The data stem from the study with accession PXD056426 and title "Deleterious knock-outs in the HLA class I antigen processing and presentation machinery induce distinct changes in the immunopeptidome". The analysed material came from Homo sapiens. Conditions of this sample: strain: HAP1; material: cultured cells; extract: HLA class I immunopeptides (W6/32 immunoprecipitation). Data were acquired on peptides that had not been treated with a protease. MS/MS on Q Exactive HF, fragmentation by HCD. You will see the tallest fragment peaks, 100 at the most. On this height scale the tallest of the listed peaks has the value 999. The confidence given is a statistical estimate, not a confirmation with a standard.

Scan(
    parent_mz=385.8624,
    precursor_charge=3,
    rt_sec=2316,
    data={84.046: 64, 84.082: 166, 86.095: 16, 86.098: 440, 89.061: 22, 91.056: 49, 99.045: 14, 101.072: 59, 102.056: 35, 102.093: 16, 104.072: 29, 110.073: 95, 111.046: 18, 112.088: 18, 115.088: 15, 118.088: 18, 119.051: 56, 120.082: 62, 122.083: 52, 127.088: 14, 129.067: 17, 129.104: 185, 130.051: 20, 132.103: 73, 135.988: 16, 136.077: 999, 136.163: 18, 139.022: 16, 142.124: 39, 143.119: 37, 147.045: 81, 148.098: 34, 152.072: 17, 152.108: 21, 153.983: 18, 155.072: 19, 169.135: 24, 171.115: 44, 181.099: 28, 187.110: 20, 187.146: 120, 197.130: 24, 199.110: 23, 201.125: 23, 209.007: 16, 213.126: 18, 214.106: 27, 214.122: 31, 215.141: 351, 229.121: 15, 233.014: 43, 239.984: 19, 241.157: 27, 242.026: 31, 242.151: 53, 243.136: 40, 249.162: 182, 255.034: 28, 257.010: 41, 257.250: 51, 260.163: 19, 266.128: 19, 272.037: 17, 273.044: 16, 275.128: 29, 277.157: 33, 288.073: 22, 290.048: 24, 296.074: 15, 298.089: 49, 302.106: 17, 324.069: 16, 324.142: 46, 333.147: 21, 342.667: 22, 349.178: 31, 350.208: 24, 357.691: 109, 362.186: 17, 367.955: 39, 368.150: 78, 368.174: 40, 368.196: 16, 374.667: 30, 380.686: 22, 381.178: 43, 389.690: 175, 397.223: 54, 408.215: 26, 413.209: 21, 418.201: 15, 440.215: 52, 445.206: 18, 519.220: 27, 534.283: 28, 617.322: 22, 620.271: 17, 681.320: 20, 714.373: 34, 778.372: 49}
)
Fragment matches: 132.103 y1 +L, 260.163 y2 +Q, 397.223 y3 +H, 534.283 y4 +H, 681.320 y5 +M[Oxidation], 778.372 y6 +P, 389.690 y6++, 440.215 y7++ +T, 277.157 b2 +YL, 242.151 y2-H2O, 243.136 y2-NH3, 617.322 y5-CH4SO, 714.373 y6-CH4SO, 357.691 y6-CH4SO++, 381.178 y6-NH3++, 408.215 y7-CH4SO++, 249.162 a2, 350.208 a3, 171.115 internal TP-CO, 181.099 internal TP-H2O, 187.146 internal LT-CO, 197.130 internal LT-H2O, 199.110 internal TP, 215.141 internal LT, 266.128 internal HQ, 275.128 internal HH, 519.220 internal PM[Oxidation]HH, 84.046 Imm-Q-NH3, 86.098 Imm-L/I, 101.072 Imm-Q, 110.073 Imm-H, 136.077 Imm-Y
Leading candidate: YLTPM[Oxidation]HHQL [0.99]
Modifications: oxidation on M5; Chemical formula: C52H78N14O14S; Theoretical neutral mass: 1154.5543 Da; Precursor error: +9.6 ppm; Explained intensity: 61%; Backbone bonds with an ion: 7 of 8; Source protein: Homeobox protein OTX2 (OTX2, P32243); Location: 204-212; Species: Homo sapiens; Observed mass: 1154.565 Da